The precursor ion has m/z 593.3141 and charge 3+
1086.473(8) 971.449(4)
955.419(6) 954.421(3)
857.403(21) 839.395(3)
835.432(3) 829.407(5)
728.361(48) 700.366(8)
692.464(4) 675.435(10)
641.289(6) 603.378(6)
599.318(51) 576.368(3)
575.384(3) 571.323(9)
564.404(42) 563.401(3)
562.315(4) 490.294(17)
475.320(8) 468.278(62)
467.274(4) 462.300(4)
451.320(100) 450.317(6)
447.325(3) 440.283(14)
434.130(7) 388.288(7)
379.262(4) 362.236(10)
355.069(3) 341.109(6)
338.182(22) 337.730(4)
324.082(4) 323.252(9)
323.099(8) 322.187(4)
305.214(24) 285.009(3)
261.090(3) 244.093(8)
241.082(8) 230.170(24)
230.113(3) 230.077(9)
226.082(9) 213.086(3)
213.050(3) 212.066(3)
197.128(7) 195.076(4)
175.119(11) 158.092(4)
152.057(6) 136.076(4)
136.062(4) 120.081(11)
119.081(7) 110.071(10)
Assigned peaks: 451.320 is y1+, 564.404 is y2+, 692.464 is y3+, 468.278 is b1+, 599.318 is b2+, 728.361 is b3+, 857.403 is b4+, 971.449 is b5+, 1086.473 is b6+, 675.435 is y3-NH3+, 839.395 is b4-H2O+, 954.421 is b5-NH3+, 440.283 is a1+, 571.323 is a2+, 700.366 is a3+, 829.407 is a4+, 226.082 is int EN-H2O, 230.077 is int ND, 244.093 is int EN, 261.090 is int ME, 136.076 is imm. Y, 305.214 is cleaved tag
Assignment: [TMTpro]-YMEENDQLK[TMTpro] (confidence 99%)
Cleavages seen: 8 of 8
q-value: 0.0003
Protein match: B-cell receptor-associated protein 31 (BCAP31, P51572)
Organism: Homo sapiens

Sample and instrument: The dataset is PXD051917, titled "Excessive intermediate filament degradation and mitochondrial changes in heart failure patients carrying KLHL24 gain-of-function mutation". Source species: Homo sapiens. Proteins were subjected to digestion with trypsin. Instrument used: Orbitrap Exploris 480. Fragmentation used: HCD.